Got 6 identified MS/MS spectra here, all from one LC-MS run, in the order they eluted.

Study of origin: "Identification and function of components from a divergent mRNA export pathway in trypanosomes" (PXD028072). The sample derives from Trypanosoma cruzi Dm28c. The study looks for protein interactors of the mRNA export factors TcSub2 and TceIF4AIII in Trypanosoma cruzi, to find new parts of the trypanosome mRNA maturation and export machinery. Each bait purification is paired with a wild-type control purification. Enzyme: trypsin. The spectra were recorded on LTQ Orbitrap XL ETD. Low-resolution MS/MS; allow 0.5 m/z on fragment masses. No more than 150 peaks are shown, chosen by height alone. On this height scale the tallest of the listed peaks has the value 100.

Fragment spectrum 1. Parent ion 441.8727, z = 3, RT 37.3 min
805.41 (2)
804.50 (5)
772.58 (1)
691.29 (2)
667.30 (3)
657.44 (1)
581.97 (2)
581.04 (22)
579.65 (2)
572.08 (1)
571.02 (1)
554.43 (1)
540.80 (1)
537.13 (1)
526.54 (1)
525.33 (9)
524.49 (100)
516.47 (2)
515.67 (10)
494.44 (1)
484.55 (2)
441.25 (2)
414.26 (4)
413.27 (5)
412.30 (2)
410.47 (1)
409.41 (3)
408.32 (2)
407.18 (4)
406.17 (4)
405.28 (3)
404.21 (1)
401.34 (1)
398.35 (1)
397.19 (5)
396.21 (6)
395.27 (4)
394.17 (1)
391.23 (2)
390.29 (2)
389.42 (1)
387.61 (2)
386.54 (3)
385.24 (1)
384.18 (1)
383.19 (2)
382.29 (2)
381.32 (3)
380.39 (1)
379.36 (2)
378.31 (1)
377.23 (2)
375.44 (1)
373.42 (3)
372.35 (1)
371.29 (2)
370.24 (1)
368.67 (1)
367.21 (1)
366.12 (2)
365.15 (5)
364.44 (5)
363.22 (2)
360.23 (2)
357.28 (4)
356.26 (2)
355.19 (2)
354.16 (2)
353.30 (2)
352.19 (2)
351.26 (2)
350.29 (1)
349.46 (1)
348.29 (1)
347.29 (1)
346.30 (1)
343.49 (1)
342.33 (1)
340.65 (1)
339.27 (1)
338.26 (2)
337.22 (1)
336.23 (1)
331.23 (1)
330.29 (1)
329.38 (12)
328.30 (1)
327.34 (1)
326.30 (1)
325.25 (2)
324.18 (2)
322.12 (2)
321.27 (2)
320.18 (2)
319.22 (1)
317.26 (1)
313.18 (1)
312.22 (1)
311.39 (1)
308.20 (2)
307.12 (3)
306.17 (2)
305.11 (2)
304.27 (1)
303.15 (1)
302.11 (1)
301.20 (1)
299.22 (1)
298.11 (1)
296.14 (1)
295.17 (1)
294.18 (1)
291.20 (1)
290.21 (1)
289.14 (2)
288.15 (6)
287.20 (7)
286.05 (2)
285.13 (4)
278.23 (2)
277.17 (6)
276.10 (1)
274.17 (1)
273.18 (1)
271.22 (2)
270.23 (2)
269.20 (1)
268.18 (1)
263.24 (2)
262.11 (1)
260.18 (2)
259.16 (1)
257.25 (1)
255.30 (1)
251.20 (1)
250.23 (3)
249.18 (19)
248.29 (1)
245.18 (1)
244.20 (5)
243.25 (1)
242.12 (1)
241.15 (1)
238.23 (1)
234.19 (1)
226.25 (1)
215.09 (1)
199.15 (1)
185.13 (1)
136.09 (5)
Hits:
1) YLC[Carbamidomethyl]DDYHLPK, 99%
Fragment ions:
244.20	y(2)
357.28	y(3)
329.38	y(5)^2
524.49	y(8)^2
581.04	y(9)^2
277.17	b(2)
667.30	b(5)
249.18	a(2)
515.67	y(8)-18^2 or y(8)-17^2

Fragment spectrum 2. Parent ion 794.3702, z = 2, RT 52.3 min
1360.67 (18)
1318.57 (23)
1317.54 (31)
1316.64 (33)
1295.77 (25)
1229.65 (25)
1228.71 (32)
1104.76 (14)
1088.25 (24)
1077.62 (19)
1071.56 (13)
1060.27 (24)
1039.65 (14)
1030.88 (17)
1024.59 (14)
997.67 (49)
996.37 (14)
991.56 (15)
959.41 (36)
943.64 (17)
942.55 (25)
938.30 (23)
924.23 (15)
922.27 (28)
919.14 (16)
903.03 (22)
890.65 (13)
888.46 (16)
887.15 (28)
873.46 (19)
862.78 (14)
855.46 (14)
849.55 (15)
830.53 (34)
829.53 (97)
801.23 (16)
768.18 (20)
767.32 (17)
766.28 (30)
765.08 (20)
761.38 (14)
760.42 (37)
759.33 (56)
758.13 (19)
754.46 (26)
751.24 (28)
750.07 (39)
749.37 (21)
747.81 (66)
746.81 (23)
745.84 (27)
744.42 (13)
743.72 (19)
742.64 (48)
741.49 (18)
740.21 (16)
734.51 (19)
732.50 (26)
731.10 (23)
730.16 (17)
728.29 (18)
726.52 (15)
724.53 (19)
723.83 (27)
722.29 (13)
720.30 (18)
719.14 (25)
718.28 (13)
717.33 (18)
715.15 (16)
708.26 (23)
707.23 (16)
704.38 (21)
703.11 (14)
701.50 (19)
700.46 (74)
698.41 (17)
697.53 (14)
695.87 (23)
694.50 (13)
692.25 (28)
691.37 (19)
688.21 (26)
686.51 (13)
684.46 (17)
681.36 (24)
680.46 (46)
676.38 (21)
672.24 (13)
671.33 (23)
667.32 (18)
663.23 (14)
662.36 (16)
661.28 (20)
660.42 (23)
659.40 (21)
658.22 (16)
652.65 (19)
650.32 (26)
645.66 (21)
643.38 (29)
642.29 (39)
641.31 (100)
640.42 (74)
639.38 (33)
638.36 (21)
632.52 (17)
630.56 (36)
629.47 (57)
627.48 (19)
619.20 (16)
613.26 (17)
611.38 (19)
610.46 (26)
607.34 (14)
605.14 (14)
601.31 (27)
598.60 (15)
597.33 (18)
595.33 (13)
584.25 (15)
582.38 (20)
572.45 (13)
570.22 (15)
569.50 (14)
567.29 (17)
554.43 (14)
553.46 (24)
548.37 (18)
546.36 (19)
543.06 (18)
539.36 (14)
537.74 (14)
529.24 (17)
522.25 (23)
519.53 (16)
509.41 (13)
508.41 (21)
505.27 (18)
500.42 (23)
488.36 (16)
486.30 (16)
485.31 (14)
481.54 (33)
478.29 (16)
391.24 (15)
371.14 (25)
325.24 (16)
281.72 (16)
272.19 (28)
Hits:
1) DLMDGNIEAEEVPR, 99%
Fragment ions:
272.19	y(2)
500.42	y(4)
629.47	y(5)
700.46	y(6)
829.53	y(7)
942.55	y(8)
1228.71	y(11)
680.46	y(12)^2
759.33	b(7)
888.46	b(8)
959.41	b(9)
1316.64	b(12)
701.50	y(6) 13C
830.53	y(7) 13C
943.64	y(8) 13C
1229.65	y(11) 13C
1317.54	b(12) 13C

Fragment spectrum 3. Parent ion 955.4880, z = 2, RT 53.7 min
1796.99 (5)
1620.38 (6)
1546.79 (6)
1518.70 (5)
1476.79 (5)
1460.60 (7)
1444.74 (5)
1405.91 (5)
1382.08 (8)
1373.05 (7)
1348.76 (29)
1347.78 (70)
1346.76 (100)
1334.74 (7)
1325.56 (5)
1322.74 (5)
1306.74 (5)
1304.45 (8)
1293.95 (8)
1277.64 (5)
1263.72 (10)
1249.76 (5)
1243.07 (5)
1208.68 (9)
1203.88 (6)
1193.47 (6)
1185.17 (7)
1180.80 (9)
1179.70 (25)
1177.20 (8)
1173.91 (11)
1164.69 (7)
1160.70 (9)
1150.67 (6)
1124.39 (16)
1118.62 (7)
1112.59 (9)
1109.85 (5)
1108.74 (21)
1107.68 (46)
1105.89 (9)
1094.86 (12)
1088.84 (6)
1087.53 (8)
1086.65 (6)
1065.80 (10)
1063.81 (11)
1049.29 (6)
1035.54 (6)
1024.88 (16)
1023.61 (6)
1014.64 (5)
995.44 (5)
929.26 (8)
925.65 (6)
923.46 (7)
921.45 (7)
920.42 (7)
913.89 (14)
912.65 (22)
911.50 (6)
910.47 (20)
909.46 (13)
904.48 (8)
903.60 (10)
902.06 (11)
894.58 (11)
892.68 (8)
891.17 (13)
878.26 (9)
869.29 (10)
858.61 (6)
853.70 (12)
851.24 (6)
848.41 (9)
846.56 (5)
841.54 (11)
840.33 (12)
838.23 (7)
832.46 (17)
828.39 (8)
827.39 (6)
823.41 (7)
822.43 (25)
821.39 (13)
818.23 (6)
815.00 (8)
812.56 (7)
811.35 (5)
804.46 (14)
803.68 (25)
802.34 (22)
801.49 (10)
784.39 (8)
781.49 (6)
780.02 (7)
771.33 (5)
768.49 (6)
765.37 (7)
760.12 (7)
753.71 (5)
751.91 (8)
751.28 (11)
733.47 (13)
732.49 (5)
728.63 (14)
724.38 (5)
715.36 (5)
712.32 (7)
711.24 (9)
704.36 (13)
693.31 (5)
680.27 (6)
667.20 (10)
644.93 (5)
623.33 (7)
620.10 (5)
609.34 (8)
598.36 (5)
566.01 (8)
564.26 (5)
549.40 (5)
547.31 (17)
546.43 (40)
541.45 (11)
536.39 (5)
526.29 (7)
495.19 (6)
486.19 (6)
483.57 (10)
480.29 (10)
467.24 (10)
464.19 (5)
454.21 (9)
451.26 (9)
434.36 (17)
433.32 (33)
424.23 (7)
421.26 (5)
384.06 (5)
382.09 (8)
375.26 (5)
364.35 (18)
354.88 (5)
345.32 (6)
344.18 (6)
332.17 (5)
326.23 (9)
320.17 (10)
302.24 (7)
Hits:
1) [Acetyl]-AHLSLPAAPSTMDASAVTK, 90%
Fragment ions:
822.43	y(8)
1107.68	y(11)
1249.76	y(13)
1346.76	y(14)
1796.99	y(18)
364.35	b(3)
451.26	b(4)
732.49	b(7)
803.68	b(8)
1088.84	b(11)
1334.74	b(13)
1405.91	b(14)
1160.70	y(12)-18
433.32	b(4)-18
546.43	b(5)-18
536.39	a(5)
1306.74	a(13)
547.31	b(5)-18 13C
823.41	y(8) 13C
1108.74	y(11) 13C
1347.78	y(14) 13C

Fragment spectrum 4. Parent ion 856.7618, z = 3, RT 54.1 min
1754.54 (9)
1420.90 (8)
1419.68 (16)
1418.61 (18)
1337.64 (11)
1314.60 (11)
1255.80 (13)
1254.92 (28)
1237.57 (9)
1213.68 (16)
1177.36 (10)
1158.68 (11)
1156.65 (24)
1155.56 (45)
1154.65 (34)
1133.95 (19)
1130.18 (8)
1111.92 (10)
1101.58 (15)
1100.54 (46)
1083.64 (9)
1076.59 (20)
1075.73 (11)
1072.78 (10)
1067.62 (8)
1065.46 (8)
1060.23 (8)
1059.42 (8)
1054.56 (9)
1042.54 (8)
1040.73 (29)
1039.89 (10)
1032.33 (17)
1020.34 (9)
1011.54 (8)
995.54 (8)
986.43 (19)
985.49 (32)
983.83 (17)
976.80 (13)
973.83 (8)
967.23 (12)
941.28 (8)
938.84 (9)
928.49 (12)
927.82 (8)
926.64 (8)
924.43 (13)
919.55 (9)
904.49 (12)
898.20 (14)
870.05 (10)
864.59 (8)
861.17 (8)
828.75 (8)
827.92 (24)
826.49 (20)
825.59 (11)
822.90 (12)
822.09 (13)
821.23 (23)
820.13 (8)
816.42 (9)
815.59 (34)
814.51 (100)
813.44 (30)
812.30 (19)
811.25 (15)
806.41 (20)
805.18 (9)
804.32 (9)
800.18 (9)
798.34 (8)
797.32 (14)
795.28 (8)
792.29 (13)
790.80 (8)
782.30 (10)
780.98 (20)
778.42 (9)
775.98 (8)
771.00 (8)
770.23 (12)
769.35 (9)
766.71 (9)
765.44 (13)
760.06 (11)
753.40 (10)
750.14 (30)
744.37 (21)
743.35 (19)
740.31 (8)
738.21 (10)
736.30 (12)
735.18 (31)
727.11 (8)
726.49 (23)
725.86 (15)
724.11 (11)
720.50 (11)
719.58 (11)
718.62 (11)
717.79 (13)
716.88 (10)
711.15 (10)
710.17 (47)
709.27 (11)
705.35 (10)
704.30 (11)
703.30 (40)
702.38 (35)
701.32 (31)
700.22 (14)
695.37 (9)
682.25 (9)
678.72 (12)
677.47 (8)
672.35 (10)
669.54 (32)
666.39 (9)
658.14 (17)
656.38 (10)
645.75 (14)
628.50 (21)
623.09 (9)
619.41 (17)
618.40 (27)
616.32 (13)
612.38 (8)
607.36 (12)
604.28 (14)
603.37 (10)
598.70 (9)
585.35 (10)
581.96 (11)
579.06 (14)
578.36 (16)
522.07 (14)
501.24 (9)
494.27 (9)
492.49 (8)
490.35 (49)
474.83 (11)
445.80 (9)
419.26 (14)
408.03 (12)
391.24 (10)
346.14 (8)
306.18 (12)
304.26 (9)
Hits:
1) SM[Oxidation]AIAINNPNLVTIDGNPVQGEER, 99%
Fragment ions:
304.26	y(2)
618.40	y(5)
814.51	y(7)
985.49	y(9)
1100.54	y(10)
1213.68	y(11)
658.14	y(12)^2
983.83	y(18)^2
1075.73	y(20)^2
306.18	b(3)
419.26	b(4)
603.37	b(6)
1042.54	b(10)
1155.56	b(11)
678.72	b(13)^2
735.18	b(14)^2
585.35	b(6)-18
813.44	b(8)-18
669.54	b(13)-18^2
490.35	y(4) or b(5)
821.23	y(15)^2 or b(16)^2
926.64	y(17)^2 or b(18)^2
928.49	y(8) or b(9)
815.59	y(7) 13C
986.43	y(9) 13C
1101.58	y(10) 13C
1156.65	b(11) 13C

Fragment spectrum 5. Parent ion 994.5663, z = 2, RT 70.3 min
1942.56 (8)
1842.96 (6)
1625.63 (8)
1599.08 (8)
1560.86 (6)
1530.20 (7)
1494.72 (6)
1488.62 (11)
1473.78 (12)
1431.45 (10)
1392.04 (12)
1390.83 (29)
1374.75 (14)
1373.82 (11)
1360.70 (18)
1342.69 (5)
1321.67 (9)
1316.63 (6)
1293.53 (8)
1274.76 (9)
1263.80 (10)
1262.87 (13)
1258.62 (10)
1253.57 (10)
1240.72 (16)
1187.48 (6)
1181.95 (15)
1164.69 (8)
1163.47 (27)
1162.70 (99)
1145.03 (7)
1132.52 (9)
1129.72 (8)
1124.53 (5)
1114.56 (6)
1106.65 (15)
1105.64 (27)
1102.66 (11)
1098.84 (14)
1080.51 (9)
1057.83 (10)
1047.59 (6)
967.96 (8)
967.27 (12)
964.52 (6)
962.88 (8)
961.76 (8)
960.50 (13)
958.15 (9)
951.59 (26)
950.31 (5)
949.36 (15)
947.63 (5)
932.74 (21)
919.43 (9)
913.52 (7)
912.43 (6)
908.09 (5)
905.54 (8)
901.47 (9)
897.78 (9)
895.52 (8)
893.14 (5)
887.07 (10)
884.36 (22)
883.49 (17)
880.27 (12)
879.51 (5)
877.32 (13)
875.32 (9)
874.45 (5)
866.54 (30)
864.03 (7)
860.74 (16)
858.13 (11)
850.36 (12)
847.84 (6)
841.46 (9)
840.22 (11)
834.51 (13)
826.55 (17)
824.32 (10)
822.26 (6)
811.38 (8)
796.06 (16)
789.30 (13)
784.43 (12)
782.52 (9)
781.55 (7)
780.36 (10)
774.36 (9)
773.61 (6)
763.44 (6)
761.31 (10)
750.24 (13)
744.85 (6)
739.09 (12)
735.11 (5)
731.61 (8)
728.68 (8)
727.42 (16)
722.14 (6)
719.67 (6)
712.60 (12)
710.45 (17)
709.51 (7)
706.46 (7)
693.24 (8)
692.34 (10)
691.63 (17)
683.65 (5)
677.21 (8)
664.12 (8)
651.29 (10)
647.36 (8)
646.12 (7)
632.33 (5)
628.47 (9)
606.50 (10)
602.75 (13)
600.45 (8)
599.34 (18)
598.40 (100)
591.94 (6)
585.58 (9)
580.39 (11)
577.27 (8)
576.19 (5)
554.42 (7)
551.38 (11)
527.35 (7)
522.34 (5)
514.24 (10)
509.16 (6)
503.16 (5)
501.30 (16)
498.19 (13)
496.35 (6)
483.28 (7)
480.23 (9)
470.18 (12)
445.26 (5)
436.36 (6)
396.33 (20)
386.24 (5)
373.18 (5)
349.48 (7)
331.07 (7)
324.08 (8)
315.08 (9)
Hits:
1) NVLTSLVVGIPSPLPPPC[Carbamidomethyl]K, 90%
Fragment ions:
501.30	y(4)
598.40	y(5)
895.52	y(8)
1105.64	y(10)
1162.70	y(11)
1360.70	y(13)
1473.78	y(14)
1560.86	y(15)
628.47	b(6)
727.42	b(7)
826.55	b(8)
883.49	b(9)
1390.83	b(14)
386.24	y(3)-18
483.28	y(4)-18
580.39	y(5)-18
1342.69	y(13)-18
498.19	b(5)-17
709.51	b(7)-18
710.45	b(7)-17
866.54	b(9)-17
1373.82	b(14)-17
599.34	y(5) 13C
1106.65	y(10) 13C

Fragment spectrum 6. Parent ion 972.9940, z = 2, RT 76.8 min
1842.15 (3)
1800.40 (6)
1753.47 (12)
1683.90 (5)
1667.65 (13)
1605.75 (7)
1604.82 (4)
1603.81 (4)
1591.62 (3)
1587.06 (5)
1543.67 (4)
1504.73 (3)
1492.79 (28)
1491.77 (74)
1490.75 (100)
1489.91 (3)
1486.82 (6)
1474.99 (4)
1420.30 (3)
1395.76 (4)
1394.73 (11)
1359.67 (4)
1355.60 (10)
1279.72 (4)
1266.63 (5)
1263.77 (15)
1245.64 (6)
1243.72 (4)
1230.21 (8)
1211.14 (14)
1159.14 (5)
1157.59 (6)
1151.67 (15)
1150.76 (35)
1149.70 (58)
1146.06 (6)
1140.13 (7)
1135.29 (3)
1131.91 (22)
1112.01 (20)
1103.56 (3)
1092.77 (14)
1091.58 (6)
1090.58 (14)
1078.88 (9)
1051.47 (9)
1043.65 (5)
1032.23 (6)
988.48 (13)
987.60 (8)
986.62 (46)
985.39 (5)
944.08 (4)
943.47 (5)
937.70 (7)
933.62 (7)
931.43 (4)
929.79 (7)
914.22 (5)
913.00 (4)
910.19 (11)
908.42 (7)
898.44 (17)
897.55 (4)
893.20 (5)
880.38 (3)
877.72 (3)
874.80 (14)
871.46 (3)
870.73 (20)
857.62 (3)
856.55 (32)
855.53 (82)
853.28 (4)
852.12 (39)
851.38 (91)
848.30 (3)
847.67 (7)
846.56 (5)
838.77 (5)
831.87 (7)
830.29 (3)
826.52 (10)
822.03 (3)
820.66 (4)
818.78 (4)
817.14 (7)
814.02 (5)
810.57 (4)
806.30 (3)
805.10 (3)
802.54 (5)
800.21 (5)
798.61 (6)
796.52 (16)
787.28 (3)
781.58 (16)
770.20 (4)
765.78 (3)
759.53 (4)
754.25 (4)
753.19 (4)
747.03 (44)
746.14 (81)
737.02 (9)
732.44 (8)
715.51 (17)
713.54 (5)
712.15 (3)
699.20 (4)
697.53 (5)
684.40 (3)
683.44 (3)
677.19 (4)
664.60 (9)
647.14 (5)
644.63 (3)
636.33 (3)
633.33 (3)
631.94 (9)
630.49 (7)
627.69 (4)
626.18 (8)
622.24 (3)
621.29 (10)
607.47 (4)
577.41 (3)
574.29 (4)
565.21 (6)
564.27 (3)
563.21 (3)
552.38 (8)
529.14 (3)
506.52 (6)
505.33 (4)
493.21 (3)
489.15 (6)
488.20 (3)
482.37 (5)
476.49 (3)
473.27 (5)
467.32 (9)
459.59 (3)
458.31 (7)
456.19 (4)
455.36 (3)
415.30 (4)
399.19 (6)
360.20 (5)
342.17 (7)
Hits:
1) DEPLPMLYMPDALGGVVK, 99%
Fragment ions:
855.53	y(9)
986.62	y(10)
1149.70	y(11)
631.94	y(12)^2
1490.75	y(14)
746.14	y(14)^2
851.38	y(16)^2
342.17	b(3)
455.36	b(4)
552.38	b(5)
683.44	b(6)
796.52	b(7)
1090.58	b(9)
1486.82	b(13)
737.02	y(14)-18^2
1355.60	b(12)-18
856.55	y(9) 13C
987.60	y(10) 13C
1091.58	b(9) 13C
1150.76	y(11) 13C
1491.77	y(14) 13C